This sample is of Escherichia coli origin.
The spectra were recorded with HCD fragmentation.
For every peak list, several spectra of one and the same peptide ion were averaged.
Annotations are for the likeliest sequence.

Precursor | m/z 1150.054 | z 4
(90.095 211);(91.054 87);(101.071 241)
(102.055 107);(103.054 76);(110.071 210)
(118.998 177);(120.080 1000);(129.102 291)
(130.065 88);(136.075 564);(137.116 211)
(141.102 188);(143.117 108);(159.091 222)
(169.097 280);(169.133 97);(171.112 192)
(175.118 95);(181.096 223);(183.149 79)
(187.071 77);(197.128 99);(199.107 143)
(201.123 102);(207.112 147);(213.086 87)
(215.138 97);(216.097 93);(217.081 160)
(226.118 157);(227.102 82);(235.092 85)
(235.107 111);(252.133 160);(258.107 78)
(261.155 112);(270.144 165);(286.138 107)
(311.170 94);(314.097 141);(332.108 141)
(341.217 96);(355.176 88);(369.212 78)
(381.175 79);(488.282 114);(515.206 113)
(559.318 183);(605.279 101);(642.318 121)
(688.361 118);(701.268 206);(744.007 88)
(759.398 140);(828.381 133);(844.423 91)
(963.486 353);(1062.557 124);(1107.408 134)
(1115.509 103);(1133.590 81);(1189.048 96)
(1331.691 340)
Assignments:
m/z 261.155: y2 +NK
m/z 488.282: y4 +LN
m/z 559.318: y5 +A
m/z 688.361: y6 +E
m/z 759.398: y7 +A
m/z 963.486: y9 +GF
m/z 1062.557: y10 +V
m/z 1133.590: y11 +A
m/z 1331.691: y13 +PT
m/z 187.071: b2 +AD
m/z 258.107: b3 +A
m/z 1115.509: b20^2
m/z 744.007: b20^3
m/z 1189.048: b21^2 +F
m/z 129.102: y1-H2O
m/z 252.133: int PTA-H2O
m/z 270.144: int PTA
m/z 286.138: int AVD
m/z 311.170: int PVN
m/z 314.097: int DES-H2O
m/z 332.108: int DES
m/z 369.212: int PTAV
m/z 101.071: imm(Q)
m/z 102.055: imm(E)
m/z 120.080: imm(F)
m/z 159.091: imm(W)
Proposed peptide: ADAQKAADNKKPVNSWTC[+57.0215]EDFLAVDESFQPTAVGFAEALNNK
Estimated confidence: highly likely
PTMs: carbamidomethylation on C18; Theoretical neutral mass: 4596.1867 Da; Explained intensity: 47%; From protein: Acid stress chaperone HdeA (hdeA, P0AES9); Residues whose order the peaks leave open: A1-D2, Q4-D20, L22-Q29, P30-T31, G34-F35, L39-N40, N41-K42